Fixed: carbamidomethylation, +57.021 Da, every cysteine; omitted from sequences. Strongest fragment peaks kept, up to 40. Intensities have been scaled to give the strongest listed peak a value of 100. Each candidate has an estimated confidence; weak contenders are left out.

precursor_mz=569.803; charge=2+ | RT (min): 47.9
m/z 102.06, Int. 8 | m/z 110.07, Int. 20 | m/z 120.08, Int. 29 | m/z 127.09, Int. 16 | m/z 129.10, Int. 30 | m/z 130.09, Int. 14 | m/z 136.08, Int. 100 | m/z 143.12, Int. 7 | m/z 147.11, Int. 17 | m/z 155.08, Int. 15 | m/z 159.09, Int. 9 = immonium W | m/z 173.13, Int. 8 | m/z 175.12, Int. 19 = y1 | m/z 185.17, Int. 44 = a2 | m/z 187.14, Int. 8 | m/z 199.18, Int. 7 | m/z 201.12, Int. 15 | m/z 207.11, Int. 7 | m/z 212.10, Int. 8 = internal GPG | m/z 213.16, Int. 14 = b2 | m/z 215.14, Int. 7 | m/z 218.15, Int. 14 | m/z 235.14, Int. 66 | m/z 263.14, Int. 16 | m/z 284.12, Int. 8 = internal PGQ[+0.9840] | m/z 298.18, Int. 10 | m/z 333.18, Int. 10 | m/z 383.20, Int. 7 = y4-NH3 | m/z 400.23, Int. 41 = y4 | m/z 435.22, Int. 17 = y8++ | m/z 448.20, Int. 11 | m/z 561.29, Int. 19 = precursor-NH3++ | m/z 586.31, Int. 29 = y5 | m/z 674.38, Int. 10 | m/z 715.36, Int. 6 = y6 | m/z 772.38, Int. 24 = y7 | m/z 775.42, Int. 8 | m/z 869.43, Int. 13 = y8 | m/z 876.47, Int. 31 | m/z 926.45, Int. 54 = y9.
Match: LVGPGQ[+0.9840]WPGAR (99%)
Calculated mass: 1137.5931 Da; Share of listed intensity explained: 39%; Organism: Homo sapiens; Residues the ladder does not order: L1-V2, P8-A10

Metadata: Organism of origin: Homo sapiens. Recorded for this sample: material: liver tissue; method: LC-MS/MS, Q Exactive HF. Proteolysis: trypsin. The spectra were recorded with HCD fragmentation.